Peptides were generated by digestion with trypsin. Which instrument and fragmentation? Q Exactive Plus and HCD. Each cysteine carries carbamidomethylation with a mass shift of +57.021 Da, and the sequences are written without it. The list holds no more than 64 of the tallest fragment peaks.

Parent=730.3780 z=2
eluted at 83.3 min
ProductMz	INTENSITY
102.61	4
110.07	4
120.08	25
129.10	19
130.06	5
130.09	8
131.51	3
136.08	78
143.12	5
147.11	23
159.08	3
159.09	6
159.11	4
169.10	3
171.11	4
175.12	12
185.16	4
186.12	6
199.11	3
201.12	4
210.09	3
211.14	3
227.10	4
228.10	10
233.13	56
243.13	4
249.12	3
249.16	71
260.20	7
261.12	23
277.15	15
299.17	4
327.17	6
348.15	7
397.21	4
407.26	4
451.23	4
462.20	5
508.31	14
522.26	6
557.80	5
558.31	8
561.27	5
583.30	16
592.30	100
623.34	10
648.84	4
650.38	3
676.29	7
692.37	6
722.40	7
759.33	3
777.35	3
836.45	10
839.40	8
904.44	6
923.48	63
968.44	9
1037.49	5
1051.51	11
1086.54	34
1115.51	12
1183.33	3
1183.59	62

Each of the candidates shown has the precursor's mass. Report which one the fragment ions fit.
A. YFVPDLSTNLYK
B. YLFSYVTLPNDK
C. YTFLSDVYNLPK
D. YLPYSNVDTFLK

D, that is, YLPYSNVDTFLK. Matched b and y ions per candidate: 3 for A, 5 for B, 2 for C and 13 for D.

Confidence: 99%
Marked peaks:
  120.08 immonium F
  129.10 y1-H2O+
  130.09 y1-NH3+
  136.08 immonium Y
  147.11 y1+
  211.14 internal-LP
  233.13 internal-PY-CO
  249.12 internal-TF
  249.16 a2+
  260.20 y2+
  261.12 internal-PY
  277.15 b2+
  348.15 internal-PYS
  407.26 y3+
  462.20 internal-PYSN
  508.31 y4+
  561.27 internal-PYSNV
  583.30 y10-H2O++
  592.30 y10++
  623.34 y5+
  648.84 y11++
  676.29 internal-PYSNVD
  722.40 y6+
  836.45 y7+
  923.48 y8+
  1086.54 y9+
  1183.59 y10+